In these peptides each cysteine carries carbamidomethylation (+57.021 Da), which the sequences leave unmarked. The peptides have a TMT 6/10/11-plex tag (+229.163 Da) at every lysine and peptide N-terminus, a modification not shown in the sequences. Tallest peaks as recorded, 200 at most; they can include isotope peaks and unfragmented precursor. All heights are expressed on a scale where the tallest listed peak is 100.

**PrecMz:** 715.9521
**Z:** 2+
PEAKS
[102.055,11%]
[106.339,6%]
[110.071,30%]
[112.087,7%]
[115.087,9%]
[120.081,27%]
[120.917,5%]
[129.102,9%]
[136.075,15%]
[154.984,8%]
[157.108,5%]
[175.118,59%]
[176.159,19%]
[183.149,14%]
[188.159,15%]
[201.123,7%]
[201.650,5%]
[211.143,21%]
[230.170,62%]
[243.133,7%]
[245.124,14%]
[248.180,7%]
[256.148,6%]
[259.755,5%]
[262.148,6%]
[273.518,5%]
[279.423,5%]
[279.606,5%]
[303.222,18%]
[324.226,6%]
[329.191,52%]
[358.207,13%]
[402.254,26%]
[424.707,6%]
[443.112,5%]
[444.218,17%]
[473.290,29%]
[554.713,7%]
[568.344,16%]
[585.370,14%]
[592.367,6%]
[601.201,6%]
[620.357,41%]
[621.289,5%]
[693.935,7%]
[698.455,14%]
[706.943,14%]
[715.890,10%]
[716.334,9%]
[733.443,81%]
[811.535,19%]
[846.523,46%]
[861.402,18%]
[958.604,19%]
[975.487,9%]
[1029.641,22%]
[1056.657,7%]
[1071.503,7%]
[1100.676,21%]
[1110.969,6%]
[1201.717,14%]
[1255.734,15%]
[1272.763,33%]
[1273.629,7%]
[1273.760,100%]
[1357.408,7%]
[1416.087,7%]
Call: TAAFLIPILSR (confidence 0.99)
Molecular formula: C65[13C]4H116N15[15N]O16 | Monoisotopic mass: 1429.8860 Da | Intensity explained: 54% | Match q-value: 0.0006
Interpreted peaks: 112.087 = R-NH3 immonium; 120.081 = F immonium; 157.108 = y1-H2O; 175.118 = y1; 183.149 = int(IP-CO); 201.123 = int(LS); 211.143 = int(IP); 230.170 = whole tag; 245.124 = y2-NH3; 262.148 = y2; 303.222 = a1; 324.226 = int(LIP); 358.207 = y3-NH3; 402.254 = b2; 473.290 = b3; 568.344 = y5-NH3; 585.370 = y5; 620.357 = b4; 698.455 = y6; 706.943 = precursor-H2O++; 733.443 = b5; 811.535 = y7; 846.523 = b6; 958.604 = y8; 1029.641 = y9; 1056.657 = b8; 1100.676 = y10

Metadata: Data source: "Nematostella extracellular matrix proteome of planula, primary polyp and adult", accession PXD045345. Material from Nematostella vectensis was analysed. Recorded for this sample: material: decellularized mesoglea (extracellular matrix). Peptides were generated by digestion with trypsin. Source instrument: Q Exactive.